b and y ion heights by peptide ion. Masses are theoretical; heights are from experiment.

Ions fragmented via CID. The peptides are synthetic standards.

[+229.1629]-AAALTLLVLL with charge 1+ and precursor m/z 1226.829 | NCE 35
moz=443.282 | abundance=20 | label=b3+; moz=457.338 | abundance=20 | label=y4+; moz=556.366 | abundance=30 | label=b4+; moz=657.413 | abundance=80 | label=b5+;
moz=770.497 | abundance=170 | label=b6+; moz=784.554 | abundance=10 | label=y7+; moz=855.591 | abundance=50 | label=y8+; moz=883.581 | abundance=220 | label=b7+;
moz=926.628 | abundance=40 | label=y9+; moz=982.650 | abundance=839 | label=b8+; moz=1095.734 | abundance=999 | label=b9+

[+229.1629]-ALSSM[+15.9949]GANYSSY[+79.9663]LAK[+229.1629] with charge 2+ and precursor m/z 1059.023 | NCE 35
moz=301.207 | abundance=20 | label=b1+; moz=376.276 | abundance=180 | label=y1+; moz=414.291 | abundance=140 | label=b2+; moz=447.313 | abundance=100 | label=y2+;
moz=501.323 | abundance=120 | label=b3+; moz=560.397 | abundance=100 | label=y3+; moz=570.781 | abundance=60 | label=y7++; moz=588.355 | abundance=130 | label=b4+;
moz=735.391 | abundance=80 | label=b5+; moz=792.412 | abundance=50 | label=b6+; moz=803.427 | abundance=60 | label=y4+; moz=863.449 | abundance=130 | label=b7+;
moz=890.459 | abundance=130 | label=y5+; moz=908.923 | abundance=30 | label=y14++; moz=977.492 | abundance=999 | label=y6+; moz=1140.556 | abundance=360 | label=y7+;
moz=1227.588 | abundance=80 | label=b10+; moz=1254.597 | abundance=200 | label=y8+; moz=1314.620 | abundance=30 | label=b11+; moz=1325.634 | abundance=70 | label=y9+;
moz=1382.656 | abundance=200 | label=y10+; moz=1529.691 | abundance=40 | label=y11+; moz=1557.649 | abundance=20 | label=b12+; moz=1616.723 | abundance=50 | label=y12+;
moz=1670.733 | abundance=60 | label=b13+; moz=1703.755 | abundance=100 | label=y13+; moz=1741.771 | abundance=100 | label=b14+; moz=1816.839 | abundance=30 | label=y14+

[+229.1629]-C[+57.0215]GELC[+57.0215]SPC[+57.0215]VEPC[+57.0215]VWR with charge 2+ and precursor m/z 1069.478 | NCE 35
moz=361.198 | abundance=30 | label=y2+; moz=390.201 | abundance=80 | label=b1+; moz=447.222 | abundance=50 | label=b2+; moz=460.267 | abundance=30 | label=y3+;
moz=576.265 | abundance=390 | label=b3+; moz=620.297 | abundance=10 | label=y4+; moz=689.349 | abundance=210 | label=b4+; moz=717.350 | abundance=999 | label=y5+;
moz=846.393 | abundance=200 | label=y6+; moz=849.380 | abundance=320 | label=b5+; moz=936.412 | abundance=410 | label=b6+; moz=945.461 | abundance=100 | label=y7+;
moz=1033.464 | abundance=70 | label=b7+; moz=1105.492 | abundance=50 | label=y8+; moz=1193.495 | abundance=140 | label=b8+; moz=1202.545 | abundance=579 | label=y9+;
moz=1289.577 | abundance=320 | label=y10+; moz=1292.563 | abundance=210 | label=b9+; moz=1421.606 | abundance=829 | label=b10+; moz=1449.607 | abundance=220 | label=y11+;
moz=1562.691 | abundance=220 | label=y12+; moz=1678.689 | abundance=20 | label=b12+; moz=1691.734 | abundance=30 | label=y13+; moz=1748.755 | abundance=150 | label=y14+;
moz=1777.758 | abundance=50 | label=b13+; moz=1963.837 | abundance=60 | label=b14+

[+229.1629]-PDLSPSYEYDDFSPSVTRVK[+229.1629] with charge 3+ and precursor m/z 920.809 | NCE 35
moz=366.750 | abundance=10 | label=y4++; moz=376.276 | abundance=140 | label=y1+; moz=416.284 | abundance=30 | label=y5++; moz=442.250 | abundance=380 | label=b2+;
moz=475.344 | abundance=80 | label=y2+; moz=508.327 | abundance=220 | label=y7++; moz=551.843 | abundance=40 | label=y8++; moz=555.334 | abundance=120 | label=b3+;
moz=625.377 | abundance=999 | label=y9++; moz=631.445 | abundance=40 | label=y3+; moz=642.366 | abundance=280 | label=b4+; moz=682.890 | abundance=519 | label=y10++;
moz=732.493 | abundance=60 | label=y4+; moz=739.419 | abundance=50 | label=b5+; moz=740.404 | abundance=60 | label=y11++; moz=821.936 | abundance=170 | label=y12++;
moz=826.451 | abundance=90 | label=b6+; moz=831.561 | abundance=60 | label=y5+; moz=886.457 | abundance=50 | label=y13++; moz=967.989 | abundance=60 | label=y14++;
moz=989.514 | abundance=90 | label=b7+; moz=1011.505 | abundance=50 | label=y15++; moz=1015.646 | abundance=300 | label=y7+; moz=1060.031 | abundance=450 | label=y16++;
moz=1102.678 | abundance=140 | label=y8+; moz=1103.547 | abundance=300 | label=y17++; moz=1118.557 | abundance=210 | label=b8+; moz=1143.542 | abundance=70 | label=b18++;
moz=1160.089 | abundance=689 | label=y18++; moz=1193.076 | abundance=60 | label=b19++; moz=1217.602 | abundance=30 | label=y19++; moz=1249.747 | abundance=90 | label=y9+;
moz=1281.620 | abundance=40 | label=b9+; moz=1364.774 | abundance=70 | label=y10+; moz=1396.647 | abundance=190 | label=b10+; moz=1479.800 | abundance=40 | label=y11+;
moz=1511.674 | abundance=260 | label=b11+; moz=1642.864 | abundance=30 | label=y12+; moz=1658.742 | abundance=20 | label=b12+; moz=1745.774 | abundance=20 | label=b13+;
moz=1771.906 | abundance=10 | label=y13+

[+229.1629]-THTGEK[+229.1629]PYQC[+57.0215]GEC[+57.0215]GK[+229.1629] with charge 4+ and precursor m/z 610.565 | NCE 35
moz=297.168 | abundance=150 | label=y3++; moz=313.677 | abundance=20 | label=b4++; moz=331.218 | abundance=30 | label=b1+; moz=361.689 | abundance=30 | label=y4++;
moz=371.554 | abundance=80 | label=b6+++; moz=376.276 | abundance=120 | label=y1+; moz=378.198 | abundance=40 | label=b5++; moz=390.200 | abundance=50 | label=y5++;
moz=403.905 | abundance=30 | label=b7+++; moz=433.297 | abundance=549 | label=y2+; moz=458.259 | abundance=80 | label=b8+++; moz=468.277 | abundance=60 | label=b2+;
moz=470.215 | abundance=130 | label=y6++; moz=500.945 | abundance=260 | label=b9+++; moz=534.244 | abundance=50 | label=y7++; moz=554.289 | abundance=250 | label=b10+++;
moz=556.827 | abundance=999 | label=b6++; moz=562.290 | abundance=60 | label=y10+++; moz=569.324 | abundance=40 | label=b3+; moz=573.296 | abundance=220 | label=b11+++;
moz=593.328 | abundance=679 | label=y3+; moz=616.310 | abundance=110 | label=b12+++; moz=624.311 | abundance=20 | label=y12+++; moz=626.346 | abundance=20 | label=b4+;
moz=657.994 | abundance=130 | label=y13+++; moz=664.302 | abundance=350 | label=y9++; moz=669.654 | abundance=629 | label=b13+++; moz=686.885 | abundance=200 | label=b8++;
moz=688.661 | abundance=50 | label=b14+++; moz=703.680 | abundance=200 | label=y14+++; moz=722.370 | abundance=90 | label=y4+; moz=750.914 | abundance=470 | label=b9++;
moz=755.389 | abundance=60 | label=b5+; moz=779.392 | abundance=150 | label=y5+; moz=830.930 | abundance=130 | label=b10++; moz=842.931 | abundance=30 | label=y10++;
moz=859.440 | abundance=130 | label=b11++; moz=907.453 | abundance=10 | label=y11++; moz=923.962 | abundance=330 | label=b12++; moz=935.963 | abundance=10 | label=y12++;
moz=939.423 | abundance=60 | label=y6+; moz=1067.481 | abundance=10 | label=y7+

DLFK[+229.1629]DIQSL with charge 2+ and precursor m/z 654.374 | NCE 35
moz=219.134 | abundance=50 | label=y2+; moz=229.118 | abundance=20 | label=b2+; moz=347.193 | abundance=110 | label=y3+; moz=367.226 | abundance=10 | label=b4++;
moz=376.187 | abundance=20 | label=b3+; moz=424.739 | abundance=50 | label=b5++; moz=460.277 | abundance=30 | label=y4+; moz=481.281 | abundance=180 | label=b6++;
moz=540.319 | abundance=230 | label=y7++; moz=545.311 | abundance=769 | label=b7++; moz=575.304 | abundance=170 | label=y5+; moz=588.827 | abundance=999 | label=b8++;
moz=596.861 | abundance=120 | label=y8++; moz=733.445 | abundance=170 | label=b4+; moz=848.472 | abundance=120 | label=b5+; moz=932.561 | abundance=90 | label=y6+;
moz=961.556 | abundance=450 | label=b6+; moz=1079.630 | abundance=30 | label=y7+; moz=1089.614 | abundance=150 | label=b7+

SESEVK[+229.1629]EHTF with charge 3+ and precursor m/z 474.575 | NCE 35
moz=166.086 | abundance=10 | label=y1+; moz=217.082 | abundance=130 | label=b2+; moz=267.134 | abundance=10 | label=y2+; moz=304.114 | abundance=10 | label=b3+;
moz=404.193 | abundance=20 | label=y3+; moz=433.157 | abundance=10 | label=b4+; moz=445.245 | abundance=20 | label=b6++; moz=445.750 | abundance=60 | label=y5++;
moz=495.285 | abundance=60 | label=y6++; moz=533.235 | abundance=20 | label=y4+; moz=559.806 | abundance=40 | label=y7++; moz=578.296 | abundance=20 | label=b8++;
moz=603.322 | abundance=999 | label=y8++; moz=628.820 | abundance=50 | label=b9++

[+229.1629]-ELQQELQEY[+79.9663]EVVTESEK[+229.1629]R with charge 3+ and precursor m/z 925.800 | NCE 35
moz=266.692 | abundance=79 | label=y2++; moz=331.213 | abundance=53 | label=y3++; moz=359.213 | abundance=184 | label=b1+; moz=374.729 | abundance=131 | label=y4++;
moz=439.251 | abundance=79 | label=y5++; moz=472.297 | abundance=237 | label=b2+; moz=489.775 | abundance=105 | label=y6++; moz=532.377 | abundance=105 | label=y2+;
moz=539.309 | abundance=105 | label=y7++; moz=588.843 | abundance=158 | label=y8++; moz=600.355 | abundance=237 | label=b3+; moz=653.364 | abundance=26 | label=y9++;
moz=661.419 | abundance=131 | label=y3+; moz=728.414 | abundance=263 | label=b4+; moz=748.451 | abundance=158 | label=y4+; moz=774.879 | abundance=237 | label=y10++;
moz=839.400 | abundance=289 | label=y11++; moz=857.457 | abundance=473 | label=b5+; moz=877.494 | abundance=999 | label=y5+; moz=903.430 | abundance=526 | label=y12++;
moz=959.972 | abundance=421 | label=y13++; moz=970.541 | abundance=316 | label=b6+; moz=978.542 | abundance=237 | label=y6+; moz=1024.493 | abundance=79 | label=y14++;
moz=1077.610 | abundance=210 | label=y7+; moz=1088.522 | abundance=79 | label=y15++; moz=1098.599 | abundance=263 | label=b7+; moz=1152.552 | abundance=79 | label=y16++;
moz=1176.679 | abundance=184 | label=y8+; moz=1209.094 | abundance=184 | label=y17++; moz=1227.642 | abundance=131 | label=b8+; moz=1301.141 | abundance=316 | label=b17++;
moz=1305.721 | abundance=79 | label=y9+; moz=1470.672 | abundance=26 | label=b9+; moz=1599.714 | abundance=53 | label=b10+; moz=1677.793 | abundance=53 | label=y11+;
moz=1698.782 | abundance=53 | label=b11+; moz=1797.851 | abundance=53 | label=b12+

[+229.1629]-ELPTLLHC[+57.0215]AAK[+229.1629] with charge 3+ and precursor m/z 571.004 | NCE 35
moz=359.213 | abundance=30 | label=b1+; moz=376.276 | abundance=210 | label=y1+; moz=447.313 | abundance=420 | label=y2+; moz=464.765 | abundance=60 | label=y6++;
moz=472.297 | abundance=70 | label=b2+; moz=517.316 | abundance=460 | label=b7++; moz=518.350 | abundance=889 | label=y3+; moz=597.331 | abundance=340 | label=b8++;
moz=620.358 | abundance=30 | label=y9++; moz=668.368 | abundance=110 | label=b10++; moz=670.397 | abundance=90 | label=b4+; moz=678.381 | abundance=999 | label=y4+;
moz=783.481 | abundance=340 | label=b5+; moz=815.440 | abundance=170 | label=y5+; moz=896.565 | abundance=749 | label=b6+; moz=928.524 | abundance=10 | label=y6+;
moz=1033.624 | abundance=30 | label=b7+

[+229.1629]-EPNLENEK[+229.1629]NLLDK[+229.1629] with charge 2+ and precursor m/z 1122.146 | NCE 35
moz=359.213 | abundance=80 | label=b1+; moz=376.276 | abundance=270 | label=y1+; moz=491.303 | abundance=50 | label=y2+; moz=570.308 | abundance=20 | label=b3+;
moz=594.889 | abundance=10 | label=y6++; moz=604.387 | abundance=40 | label=y3+; moz=683.393 | abundance=40 | label=b4+; moz=716.432 | abundance=50 | label=y8++;
moz=717.471 | abundance=40 | label=y4+; moz=763.914 | abundance=20 | label=b9++; moz=812.435 | abundance=100 | label=b5+; moz=820.456 | abundance=30 | label=b10++;
moz=831.514 | abundance=60 | label=y5+; moz=837.496 | abundance=40 | label=y10++; moz=876.998 | abundance=60 | label=b11++; moz=926.478 | abundance=70 | label=b6+;
moz=934.512 | abundance=779 | label=b12++; moz=943.043 | abundance=999 | label=y12++; moz=1055.521 | abundance=100 | label=b7+; moz=1188.772 | abundance=100 | label=y6+;
moz=1317.814 | abundance=30 | label=y7+; moz=1412.779 | abundance=50 | label=b8+; moz=1431.857 | abundance=130 | label=y8+; moz=1526.822 | abundance=60 | label=b9+;
moz=1560.900 | abundance=50 | label=y9+; moz=1639.906 | abundance=60 | label=b10+; moz=1673.984 | abundance=20 | label=y10+; moz=1752.990 | abundance=80 | label=b11+;
moz=1868.017 | abundance=500 | label=b12+; moz=1885.079 | abundance=190 | label=y12+